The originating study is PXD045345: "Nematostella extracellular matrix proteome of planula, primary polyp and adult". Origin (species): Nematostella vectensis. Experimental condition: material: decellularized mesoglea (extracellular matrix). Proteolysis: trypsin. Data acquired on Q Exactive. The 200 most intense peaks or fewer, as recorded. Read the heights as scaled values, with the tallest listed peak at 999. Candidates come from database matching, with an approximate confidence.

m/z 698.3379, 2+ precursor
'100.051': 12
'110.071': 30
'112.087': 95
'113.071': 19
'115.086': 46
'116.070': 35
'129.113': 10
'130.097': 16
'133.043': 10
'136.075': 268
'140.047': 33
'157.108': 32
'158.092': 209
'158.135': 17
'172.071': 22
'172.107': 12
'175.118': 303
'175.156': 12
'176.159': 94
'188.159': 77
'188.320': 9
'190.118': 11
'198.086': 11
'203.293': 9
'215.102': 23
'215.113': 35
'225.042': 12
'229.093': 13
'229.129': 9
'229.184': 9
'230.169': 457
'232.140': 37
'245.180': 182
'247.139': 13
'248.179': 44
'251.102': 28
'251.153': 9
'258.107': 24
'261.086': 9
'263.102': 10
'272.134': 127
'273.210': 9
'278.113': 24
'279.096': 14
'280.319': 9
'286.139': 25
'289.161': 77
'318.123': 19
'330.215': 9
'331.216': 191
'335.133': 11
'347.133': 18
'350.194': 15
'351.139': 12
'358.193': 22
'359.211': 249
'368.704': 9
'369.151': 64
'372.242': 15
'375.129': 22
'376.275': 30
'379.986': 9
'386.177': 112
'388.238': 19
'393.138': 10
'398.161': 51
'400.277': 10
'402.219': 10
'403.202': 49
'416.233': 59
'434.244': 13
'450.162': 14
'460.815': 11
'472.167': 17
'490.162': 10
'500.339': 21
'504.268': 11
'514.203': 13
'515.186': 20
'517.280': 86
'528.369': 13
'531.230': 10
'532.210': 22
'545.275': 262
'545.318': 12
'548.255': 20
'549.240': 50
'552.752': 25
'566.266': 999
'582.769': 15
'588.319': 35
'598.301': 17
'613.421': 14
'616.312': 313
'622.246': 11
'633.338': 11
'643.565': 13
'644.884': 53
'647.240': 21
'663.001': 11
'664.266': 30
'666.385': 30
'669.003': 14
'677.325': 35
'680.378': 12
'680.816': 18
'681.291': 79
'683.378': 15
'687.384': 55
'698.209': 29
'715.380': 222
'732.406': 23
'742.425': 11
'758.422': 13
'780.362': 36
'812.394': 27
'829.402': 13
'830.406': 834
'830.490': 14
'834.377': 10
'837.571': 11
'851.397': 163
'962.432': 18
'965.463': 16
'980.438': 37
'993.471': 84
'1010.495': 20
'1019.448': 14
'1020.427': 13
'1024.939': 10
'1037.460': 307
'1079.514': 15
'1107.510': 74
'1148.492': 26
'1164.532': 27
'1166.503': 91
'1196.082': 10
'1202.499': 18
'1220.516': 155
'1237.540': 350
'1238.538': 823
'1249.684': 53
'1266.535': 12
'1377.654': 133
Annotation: 112.087: immonium R-NH3, 129.113: immonium R, 136.075: immonium Y, 157.108: y1-H2O, 158.092: y1-NH3, 172.071: internal-NG, 175.118: y1, 215.102: internal-VD, 215.113: y2-NH3, 229.093: internal-NGG, 230.169: intact tag, 232.140: y2, 251.102: internal-DY-CO, 258.107: internal-GEA, 272.134: y3-NH3, 278.113: internal-YN, 279.096: internal-DY, 286.139: internal-AVD, 289.161: y3, 331.216: a1, 335.133: internal-YNG, 359.211: b1, 386.177: y4-NH3, 388.238: a2, 393.138: internal-DYN, 403.202: y4, 416.233: b2, 450.162: internal-DYNG, 517.280: a3, 545.275: b3, 549.240: y5-NH3, 566.266: y5, 588.319: a4, 598.301: b4-H2O, 616.312: b4, 664.266: y6-NH3, 681.291: y6, 687.384: a5, 715.380: b5, 780.362: y7, 812.394: b6-H2O, 830.406: b6, 834.377: y8-NH3, 851.397: y8, 962.432: y9-H2O, 980.438: y9, 993.471: b7, 1019.448: y10-H2O, 1020.427: y10-NH3, 1037.460: y10, 1079.514: a8, 1107.510: b8, 1164.532: b9
Interpretation: (tmt)-EGEAVDYNGGR - secure
Monoisotopic mass: 1394.6629 Da
Backbone bonds with an ion: 10 of 10
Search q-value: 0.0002
Species: Nematostella vectensis
Observed mass: 1394.661 Da